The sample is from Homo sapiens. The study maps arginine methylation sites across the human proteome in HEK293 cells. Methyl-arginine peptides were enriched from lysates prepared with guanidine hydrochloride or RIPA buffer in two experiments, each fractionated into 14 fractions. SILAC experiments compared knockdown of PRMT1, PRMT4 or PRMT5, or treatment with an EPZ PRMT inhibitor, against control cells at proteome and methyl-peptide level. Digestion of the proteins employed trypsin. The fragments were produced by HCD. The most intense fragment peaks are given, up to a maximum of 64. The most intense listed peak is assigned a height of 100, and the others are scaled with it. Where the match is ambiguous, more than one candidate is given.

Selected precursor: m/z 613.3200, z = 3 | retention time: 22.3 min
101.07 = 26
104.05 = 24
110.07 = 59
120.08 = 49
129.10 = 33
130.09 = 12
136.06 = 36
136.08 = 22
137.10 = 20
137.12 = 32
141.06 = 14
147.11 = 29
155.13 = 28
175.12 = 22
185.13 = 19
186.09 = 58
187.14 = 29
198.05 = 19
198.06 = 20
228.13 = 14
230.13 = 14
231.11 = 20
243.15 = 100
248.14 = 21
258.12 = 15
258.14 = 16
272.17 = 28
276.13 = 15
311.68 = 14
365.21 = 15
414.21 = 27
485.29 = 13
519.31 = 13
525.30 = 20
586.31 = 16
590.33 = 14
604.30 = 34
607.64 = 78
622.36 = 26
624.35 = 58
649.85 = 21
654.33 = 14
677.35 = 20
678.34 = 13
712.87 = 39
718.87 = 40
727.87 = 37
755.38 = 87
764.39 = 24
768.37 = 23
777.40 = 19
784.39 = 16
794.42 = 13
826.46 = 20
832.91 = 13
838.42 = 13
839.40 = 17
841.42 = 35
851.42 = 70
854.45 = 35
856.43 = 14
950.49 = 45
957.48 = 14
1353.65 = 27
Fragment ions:
175.12  y1 +R
272.17  y2 +P
485.29  y4 +GR
243.15  y4^2+
856.43  y8
712.87  y13^2+
777.40  y14^2+ +E
841.42  y15^2+ +Q
414.21  b3 +RQE
624.35  b5 +PL
755.38  b6 +M
854.45  b7 +V
1353.65  b12
654.33  y6-NH3
768.37  y7-NH3
838.42  y8-H2O
839.40  y8-NH3
832.91  y15-NH3^2+
826.46  a7
607.64  precursor-NH3^3+
101.07  imm. Q
104.05  imm. M
Assignment: RQEPLMVQANADGRPR
Probability: 99%
Modifications: none
Chemical formula: C75H128N28O24S
Matched intensity: 41%
Bond coverage: 10 of 15
From protein: Tubby protein homolog (TUB, P50607)
Protein positions: 42-57
Taxon: Homo sapiens